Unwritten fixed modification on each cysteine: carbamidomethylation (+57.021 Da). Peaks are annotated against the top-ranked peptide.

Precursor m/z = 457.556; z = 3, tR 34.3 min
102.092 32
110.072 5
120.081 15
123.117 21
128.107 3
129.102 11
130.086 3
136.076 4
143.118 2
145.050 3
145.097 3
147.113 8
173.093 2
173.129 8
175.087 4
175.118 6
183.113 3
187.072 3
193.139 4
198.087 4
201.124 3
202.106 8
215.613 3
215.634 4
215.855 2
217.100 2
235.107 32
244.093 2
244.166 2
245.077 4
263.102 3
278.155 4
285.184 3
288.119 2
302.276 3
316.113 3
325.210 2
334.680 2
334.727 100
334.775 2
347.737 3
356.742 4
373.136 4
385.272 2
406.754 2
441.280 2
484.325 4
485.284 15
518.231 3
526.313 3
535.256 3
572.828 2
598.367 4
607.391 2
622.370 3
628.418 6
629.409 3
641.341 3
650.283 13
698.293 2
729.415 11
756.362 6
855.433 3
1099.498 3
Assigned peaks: 175.12 (y1 +R); 526.31 (y4 +LHT); 641.34 (y5 +D); 756.36 (y6 +D); 855.43 (y7 +V); 1099.50 (y9 +DE); 201.12 (b2 +VT); 183.11 (b2-H2O); 173.13 (a2); 244.17 (a3); 110.07 (imm. H)
Peptide: VTADEVDDLHTR - 90%
Modified residues: none
Monoisotopic mass: 1369.6474 Da
Bonds covered: 7 of 11
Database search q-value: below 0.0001
Protein's organism: Ectocarpus siliculosus
Precursor neutral mass: 1369.646 Da

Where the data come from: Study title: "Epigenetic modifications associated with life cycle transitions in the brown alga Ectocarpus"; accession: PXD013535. This sample is of Ectocarpus siliculosus origin. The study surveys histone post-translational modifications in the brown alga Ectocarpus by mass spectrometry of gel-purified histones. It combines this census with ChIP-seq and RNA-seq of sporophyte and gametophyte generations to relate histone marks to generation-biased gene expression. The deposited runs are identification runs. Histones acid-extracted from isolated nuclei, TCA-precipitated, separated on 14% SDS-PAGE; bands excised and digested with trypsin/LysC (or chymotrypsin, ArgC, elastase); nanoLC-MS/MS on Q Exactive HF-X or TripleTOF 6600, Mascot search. Recorded for this sample: strain: Ec32; material: histones from isolated nuclei; extract: acid-extracted histones, SDS-PAGE gel band, protease digest. enzyme=trypsin. For these measurements the instrument was Q Exactive HF-X and fragmentation was done by HCD.